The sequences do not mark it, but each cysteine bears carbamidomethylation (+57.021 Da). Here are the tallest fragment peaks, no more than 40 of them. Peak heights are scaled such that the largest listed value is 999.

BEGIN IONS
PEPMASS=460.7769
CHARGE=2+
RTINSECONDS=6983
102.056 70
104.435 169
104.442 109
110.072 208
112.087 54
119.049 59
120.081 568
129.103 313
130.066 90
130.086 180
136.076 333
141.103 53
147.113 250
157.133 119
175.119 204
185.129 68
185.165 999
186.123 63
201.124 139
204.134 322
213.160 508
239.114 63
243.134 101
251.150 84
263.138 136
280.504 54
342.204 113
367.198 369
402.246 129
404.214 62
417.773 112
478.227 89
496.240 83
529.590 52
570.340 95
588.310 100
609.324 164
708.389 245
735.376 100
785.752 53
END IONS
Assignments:
147.11: y1 +K
204.13: y2 +G
367.20: y3 +Y
496.24: y4 +E
609.32: y5 +L
708.39: y6 +V
213.16: b2 +VL
129.10: y1-H2O
130.09: y1-NH3
186.12: y2-H2O
478.23: y4-H2O
185.17: a2
243.13: internal-LE
342.20: internal-VLE
102.06: imm E
136.08: imm Y
Potential peptides:
* VLVLEYGK, probability 99%
Modifications: none
Calculated mass: 919.5379 Da
Error: +1.5 ppm
Cleavages seen: 6 of 7
Source protein: Branched-chain amino acid ABC transporter (L490_1825, A0ABR4RCQ3)
Protein's organism: Bordetella bronchiseptica
Precursor neutral mass: 919.539 Da

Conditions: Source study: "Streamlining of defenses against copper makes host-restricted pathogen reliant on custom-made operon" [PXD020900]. The sample was prepared from Bordetella bronchiseptica. Experimental condition: material: cells; medium: Stainer-Scholte medium. Cleavage enzyme: trypsin. Instrument: Q Exactive.